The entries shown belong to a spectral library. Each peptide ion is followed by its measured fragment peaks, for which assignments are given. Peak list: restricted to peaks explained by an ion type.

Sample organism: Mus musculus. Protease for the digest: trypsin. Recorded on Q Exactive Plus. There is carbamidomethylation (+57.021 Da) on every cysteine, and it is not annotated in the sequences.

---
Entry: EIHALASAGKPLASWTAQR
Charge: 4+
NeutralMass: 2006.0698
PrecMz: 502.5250
peak_list:
  159.091: 81  # W immonium
  175.119: 50  # y1
  183.149: 34  # internal-PL-CO
  186.123: 19  # internal-GK
  211.144: 27  # internal-PL
  215.138: 9  # a2
  226.154: 10  # internal-KP
  282.179: 16  # internal-PLA
  303.176: 21  # y2
  362.181: 27  # b3-H2O
  369.212: 10  # internal-PLAS
  374.213: 63  # y3
  380.193: 30  # b3
  433.217: 25  # b4-H2O
  451.228: 21  # b4
  475.261: 100  # y4
  546.301: 19  # b5-H2O
  564.312: 24  # b5
  617.336: 11  # b6-H2O
  635.351: 16  # b6
  661.341: 16  # y5
  704.370: 9  # b7-H2O
  722.378: 8  # b7
  748.378: 10  # y6
  775.408: 11  # b8-H2O
  850.437: 9  # b9
  1029.538: 22  # y9
Assignment confidence: 0.99

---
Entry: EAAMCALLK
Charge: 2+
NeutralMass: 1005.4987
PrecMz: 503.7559
peak_list:
  147.112: 69  # y1
  173.092: 100  # a2
  201.086: 65  # b2
  260.196: 27  # y2
  444.318: 21  # y4
  604.348: 73  # y5
  729.306: 8  # b7-H2O
  735.392: 35  # y6
  806.429: 33  # y7
Assignment confidence: 0.99

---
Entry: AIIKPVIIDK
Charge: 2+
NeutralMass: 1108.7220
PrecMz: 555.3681
peak_list:
  84.081: 24  # K-NH3 immonium
  86.097: 100  # L/I immonium
  129.102: 68  # y1-H2O
  130.086: 19  # y1-NH3
  147.113: 33  # y1
  157.133: 31  # a2
  185.128: 23  # b2
  262.139: 17  # y2
  310.212: 16  # internal-PVI
  375.222: 10  # y3
  423.296: 10  # internal-PVII
  438.306: 5  # internal-IKPV
  488.309: 5  # y4
  538.326: 4  # internal-PVIID
  666.415: 5  # y6-H2O
  684.426: 30  # y6
  735.515: 4  # b7
  812.521: 10  # y7
  925.599: 6  # y8
Assignment confidence: 0.99

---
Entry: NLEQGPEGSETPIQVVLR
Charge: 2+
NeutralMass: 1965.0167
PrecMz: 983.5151
peak_list:
  155.081: 8  # internal-GP
  175.118: 10  # y1
  200.139: 47  # a2
  211.107: 5  # b2-NH3
  227.101: 17  # internal-PE
  228.133: 50  # b2
  284.126: 6  # internal-GPE
  288.202: 9  # y2
  339.167: 5  # b3-H2O
  357.176: 28  # b3
  387.271: 22  # y3
  486.338: 18  # y4
  542.255: 11  # b5
  614.398: 11  # y5
  712.889: 7  # y13^2
  713.388: 10  # y13^2 M+1
  741.401: 5  # y14^2
  796.431: 19  # y15-H2O^2
  796.918: 17  # y15-NH3^2
  824.535: 84  # y7
  925.584: 29  # y8
  1054.625: 33  # y9
  1141.659: 26  # y10
  1198.679: 75  # y11
  1407.731: 6  # y13-NH3
  1424.765: 71  # y13
  1481.789: 100  # y14
  1592.820: 10  # y15-NH3
  1609.847: 11  # y15
Assignment confidence: 0.99

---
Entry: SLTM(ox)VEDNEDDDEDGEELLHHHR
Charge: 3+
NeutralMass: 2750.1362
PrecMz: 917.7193
peak_list:
  201.123: 45  # b2
  219.116: 22  # internal-M(ox)V-CO
  231.079: 26  # internal-TM(ox)-H2O
  247.110: 7  # internal-M(ox)V
  249.090: 78  # internal-TM(ox)
  251.150: 6  # internal-LH
  284.160: 44  # b3-H2O
  293.651: 10  # y4^2
  302.171: 38  # b3
  312.177: 75  # y2
  348.157: 29  # internal-TM(ox)V
  359.118: 6  # internal-EDN
  376.152: 6  # internal-M(ox)VE
  431.194: 57  # b4-H2O
  449.239: 100  # y3
  484.278: 14  # b5-CH4SO
  530.262: 11  # b5-H2O
  564.287: 44  # y9^2
  586.294: 92  # y4
  621.799: 11  # y10^2
  686.319: 27  # y11^2
  699.378: 37  # y5
  743.837: 29  # y12^2
  801.348: 45  # y13^2
  812.458: 30  # y6
  858.867: 22  # y14^2
  914.375: 16  # y15-H2O^2
  923.386: 16  # y15^2
  923.883: 21  # y15^2 M+1
  941.503: 25  # y7
  971.895: 20  # y16-NH3^2
  980.404: 58  # y16^2
  1028.912: 13  # y17-H2O^2
  1029.406: 20  # y17-NH3^2
  1037.919: 61  # y17^2
  1070.542: 6  # y8
  1093.432: 56  # y18-H2O^2
  1102.439: 89  # y18^2
  1127.568: 87  # y9
  1142.966: 9  # b20-H2O^2
  1143.464: 18  # b20-H2O^2 M+1
  1193.494: 19  # y20-CH4SO^2
  1225.490: 21  # y20^2
  1242.606: 18  # y10
  1244.016: 13  # y21-CH4SO^2
  1276.020: 16  # y21^2
  1371.640: 21  # y11
  1486.660: 18  # y12
  1601.678: 10  # y13
  1716.707: 6  # y14
Assignment confidence: 0.99